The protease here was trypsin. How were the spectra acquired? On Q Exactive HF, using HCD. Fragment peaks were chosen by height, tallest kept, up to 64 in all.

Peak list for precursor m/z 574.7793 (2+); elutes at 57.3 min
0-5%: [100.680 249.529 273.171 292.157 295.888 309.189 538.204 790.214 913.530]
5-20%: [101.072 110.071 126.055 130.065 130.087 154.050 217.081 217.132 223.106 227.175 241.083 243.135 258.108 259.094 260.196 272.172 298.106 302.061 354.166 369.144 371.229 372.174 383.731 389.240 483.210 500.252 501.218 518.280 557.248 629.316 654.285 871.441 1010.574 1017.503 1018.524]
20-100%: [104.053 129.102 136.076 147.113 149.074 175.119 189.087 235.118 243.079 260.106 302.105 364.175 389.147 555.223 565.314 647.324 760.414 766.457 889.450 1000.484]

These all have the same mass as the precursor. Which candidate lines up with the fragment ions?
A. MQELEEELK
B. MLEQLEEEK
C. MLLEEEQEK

Candidate A, MQELEEELK.

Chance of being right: 0.99
Fragment ions:
- immonium Q, 101.072
- immonium M, 104.053
- y1-H2O, 129.102
- y1-NH3, 130.087
- y1, 147.113
- internal EE-H2O, 241.083
- b2-NH3, 243.079
- internal EL, 243.135
- internal QE, 258.108
- internal EE, 259.094
- b2, 260.106
- y2, 260.196
- internal ELE-H2O, 354.166
- y3-H2O, 371.229
- internal ELE, 372.174
- b3, 389.147
- y3, 389.240
- y8-H2O 2+, 500.252
- internal ELEE, 501.218
- y4, 518.280
- y5-H2O, 629.316
- y5, 647.324
- y6, 760.414
- y7-H2O, 871.441
- y7, 889.450
- y8-NH3, 1000.484
- y8, 1017.503